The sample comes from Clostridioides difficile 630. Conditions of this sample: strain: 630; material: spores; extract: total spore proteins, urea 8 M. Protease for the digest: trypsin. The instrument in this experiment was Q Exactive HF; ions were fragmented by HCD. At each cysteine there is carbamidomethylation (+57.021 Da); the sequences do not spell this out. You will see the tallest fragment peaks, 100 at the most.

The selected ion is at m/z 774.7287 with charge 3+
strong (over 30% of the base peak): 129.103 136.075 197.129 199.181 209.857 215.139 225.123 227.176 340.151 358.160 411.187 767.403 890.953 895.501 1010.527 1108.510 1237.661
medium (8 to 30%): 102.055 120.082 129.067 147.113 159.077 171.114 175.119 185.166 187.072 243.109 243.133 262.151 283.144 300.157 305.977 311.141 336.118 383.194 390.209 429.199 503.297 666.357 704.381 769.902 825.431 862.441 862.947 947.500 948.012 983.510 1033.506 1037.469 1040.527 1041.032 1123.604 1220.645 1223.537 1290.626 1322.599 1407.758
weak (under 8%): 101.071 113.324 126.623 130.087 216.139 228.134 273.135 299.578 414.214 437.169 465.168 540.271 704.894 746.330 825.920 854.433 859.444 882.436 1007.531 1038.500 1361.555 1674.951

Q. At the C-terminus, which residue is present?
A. R, arginine.

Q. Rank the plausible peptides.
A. EIDALGGQMGLNIDKTYIQSR
Est. probability: 0.99

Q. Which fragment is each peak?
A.
- imm. Q, 101.071
- a1+, 102.055
- imm. Y, 136.075
- int DA-CO, 159.077
- int LG, 171.114
- y1+, 175.119
- int DA, 187.072
- a2+, 215.139
- b2-H2O+, 225.123
- int LN, 228.134
- int GGQ, 243.109
- b2+, 243.133
- y2+, 262.151
- int IDA, 300.157
- b3-H2O+, 340.151
- b3+, 358.160
- y3+, 390.209
- b4-H2O+, 411.187
- b4+, 429.199
- y4+, 503.297
- y5+, 666.357
- y12++, 704.381
- y6+, 767.403
- y13++, 769.902
- y15++, 862.441
- y15++ isotope, 862.947
- y16-NH3++, 882.436
- y16++, 890.953
- y7+, 895.501
- y17++, 947.500
- y8+, 1010.527
- y19++, 1040.527
- y9+, 1123.604
- y10+, 1237.661
- y12+, 1407.758